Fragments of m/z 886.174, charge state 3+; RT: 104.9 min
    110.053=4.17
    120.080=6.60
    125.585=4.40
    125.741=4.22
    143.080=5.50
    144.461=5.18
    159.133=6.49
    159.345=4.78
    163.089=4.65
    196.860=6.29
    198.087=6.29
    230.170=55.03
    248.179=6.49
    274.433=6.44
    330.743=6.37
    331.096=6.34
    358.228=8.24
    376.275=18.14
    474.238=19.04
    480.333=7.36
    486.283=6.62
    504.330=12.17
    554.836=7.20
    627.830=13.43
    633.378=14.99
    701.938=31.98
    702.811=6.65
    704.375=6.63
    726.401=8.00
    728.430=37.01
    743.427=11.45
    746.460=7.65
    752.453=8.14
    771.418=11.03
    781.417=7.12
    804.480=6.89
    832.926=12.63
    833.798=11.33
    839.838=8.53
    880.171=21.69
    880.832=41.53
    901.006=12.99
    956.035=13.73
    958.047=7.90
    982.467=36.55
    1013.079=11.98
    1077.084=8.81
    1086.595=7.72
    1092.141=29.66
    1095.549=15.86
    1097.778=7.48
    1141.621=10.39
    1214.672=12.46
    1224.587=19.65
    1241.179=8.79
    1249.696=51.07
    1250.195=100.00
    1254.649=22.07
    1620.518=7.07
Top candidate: (tmt)-EDLRLPEGDLGK(tmt)EIEQK(tmt)
Probability: 0.99
Calculated mass: 2655.5052 Da; Intensity explained: 40%; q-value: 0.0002; Organism: Felis catus; Precursor neutral mass: 2655.500 Da
Fragment annotation:
  376.275 y1
  504.330 y2
  633.378 y3
  746.460 y4
  701.938 y8²⁺
  901.006 y12²⁺
  1092.141 y15²⁺
  728.430 y15³⁺
  474.238 b2
  743.427 b4
  1254.649 b9
  627.830 b9²⁺
  956.035 b13²⁺
  1077.084 b15²⁺
  726.401 b4-NH3
  704.375 b11-NH3²⁺
  880.171 precursor-H2O³⁺
  230.170 tag ion

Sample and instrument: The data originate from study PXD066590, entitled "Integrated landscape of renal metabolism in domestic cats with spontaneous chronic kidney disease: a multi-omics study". Source organism: Felis catus. The digestion used trypsin. Note that the instrument was Orbitrap Fusion Lumos.